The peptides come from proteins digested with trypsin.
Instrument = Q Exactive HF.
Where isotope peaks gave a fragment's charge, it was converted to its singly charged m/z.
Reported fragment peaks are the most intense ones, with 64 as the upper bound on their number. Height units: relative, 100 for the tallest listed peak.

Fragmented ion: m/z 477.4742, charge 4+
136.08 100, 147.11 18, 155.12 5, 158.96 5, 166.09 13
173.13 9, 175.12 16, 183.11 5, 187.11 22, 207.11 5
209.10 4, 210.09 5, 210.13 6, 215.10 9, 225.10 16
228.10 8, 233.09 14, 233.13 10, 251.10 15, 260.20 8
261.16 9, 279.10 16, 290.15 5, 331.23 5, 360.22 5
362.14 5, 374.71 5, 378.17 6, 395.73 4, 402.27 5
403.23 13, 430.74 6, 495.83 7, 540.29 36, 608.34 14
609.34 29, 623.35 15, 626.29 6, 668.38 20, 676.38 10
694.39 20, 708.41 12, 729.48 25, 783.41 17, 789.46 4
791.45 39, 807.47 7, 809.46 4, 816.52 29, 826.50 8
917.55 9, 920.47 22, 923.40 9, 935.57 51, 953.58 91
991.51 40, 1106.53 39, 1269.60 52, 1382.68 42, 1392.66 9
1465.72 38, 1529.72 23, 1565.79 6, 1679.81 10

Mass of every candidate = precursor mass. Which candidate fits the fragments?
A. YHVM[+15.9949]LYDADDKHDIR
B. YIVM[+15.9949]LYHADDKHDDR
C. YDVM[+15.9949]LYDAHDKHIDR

Best fit: C

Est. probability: 0.99
Matched peaks: immonium Y at 136.08, y10 at 1269.60, y11 at 1382.68, y8 at 991.51, y9 at 1106.53, y12-64 at 1465.72, y4 at 540.29, y12 at 1529.72, y7 at 920.47, int(DV-28) at 187.11, y5 at 668.38, y6 at 783.41, b2 at 279.10, y1 at 175.12, a2 at 251.10, y3 at 403.23, y14-64 at 1679.81, int(DV) at 215.10, y10-18^2 at 626.29, b3 at 378.17, y2 at 290.15, int(DVM[+15.9949]) at 362.14, int(AH) at 209.10